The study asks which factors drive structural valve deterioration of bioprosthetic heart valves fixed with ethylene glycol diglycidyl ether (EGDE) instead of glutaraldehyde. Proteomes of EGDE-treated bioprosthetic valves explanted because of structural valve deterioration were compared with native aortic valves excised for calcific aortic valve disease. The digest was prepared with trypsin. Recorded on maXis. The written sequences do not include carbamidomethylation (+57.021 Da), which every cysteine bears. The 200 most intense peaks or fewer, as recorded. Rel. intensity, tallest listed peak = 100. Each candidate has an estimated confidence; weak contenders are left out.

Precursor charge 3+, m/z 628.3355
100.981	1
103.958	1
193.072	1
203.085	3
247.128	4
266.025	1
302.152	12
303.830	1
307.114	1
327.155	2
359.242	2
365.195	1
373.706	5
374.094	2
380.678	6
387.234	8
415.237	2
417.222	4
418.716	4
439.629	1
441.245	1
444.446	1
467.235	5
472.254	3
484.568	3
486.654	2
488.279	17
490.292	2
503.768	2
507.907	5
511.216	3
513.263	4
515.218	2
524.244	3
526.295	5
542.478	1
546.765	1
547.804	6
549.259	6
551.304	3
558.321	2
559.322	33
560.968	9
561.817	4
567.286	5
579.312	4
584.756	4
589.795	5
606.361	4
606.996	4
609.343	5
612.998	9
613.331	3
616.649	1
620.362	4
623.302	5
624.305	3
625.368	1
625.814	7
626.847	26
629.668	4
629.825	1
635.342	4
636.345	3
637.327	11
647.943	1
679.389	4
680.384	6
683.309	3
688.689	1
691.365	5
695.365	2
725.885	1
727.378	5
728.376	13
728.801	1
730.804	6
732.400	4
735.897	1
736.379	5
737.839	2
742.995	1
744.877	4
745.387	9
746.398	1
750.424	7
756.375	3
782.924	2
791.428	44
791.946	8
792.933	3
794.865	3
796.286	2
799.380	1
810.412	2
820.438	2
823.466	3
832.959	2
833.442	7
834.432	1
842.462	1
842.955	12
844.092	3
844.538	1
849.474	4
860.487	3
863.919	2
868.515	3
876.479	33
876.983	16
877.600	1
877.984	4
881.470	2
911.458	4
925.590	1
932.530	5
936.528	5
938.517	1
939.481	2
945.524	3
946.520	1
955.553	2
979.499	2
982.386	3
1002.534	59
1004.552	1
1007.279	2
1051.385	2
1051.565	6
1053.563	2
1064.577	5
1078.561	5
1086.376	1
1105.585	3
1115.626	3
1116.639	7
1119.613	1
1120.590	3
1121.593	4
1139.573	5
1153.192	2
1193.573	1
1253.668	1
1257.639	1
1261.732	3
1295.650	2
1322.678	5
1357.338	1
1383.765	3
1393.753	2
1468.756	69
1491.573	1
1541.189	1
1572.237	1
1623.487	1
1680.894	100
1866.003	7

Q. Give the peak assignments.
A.
* 359.242 = y3
* 488.279 = y4
* 559.322 = y5
* 745.387 = y6
* 945.524 = y8
* 1002.534 = y9
* 1115.626 = y10
* 558.321 = y10²⁺
* 691.365 = y12²⁺
* 1468.756 = y13
* 791.428 = y14²⁺
* 1680.894 = y15
* 876.479 = y16²⁺
* 203.085 = b2
* 302.152 = b3
* 415.237 = b4
* 881.470 = b8
* 1051.565 = b10
* 526.295 = b10²⁺
* 727.378 = y6-H2O
* 728.376 = y6-NH3
* 725.885 = y13-H2O²⁺
* 782.924 = y14-NH3²⁺
* 1120.590 = b11-H2O
* 810.412 = b15-H2O²⁺
* 876.983 = y16²⁺ iso1
* 946.520 = y8 iso1
* 1121.593 = b11-H2O iso1

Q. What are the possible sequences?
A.
#1 MAVISEHLGLSWAELAR, probability 0.99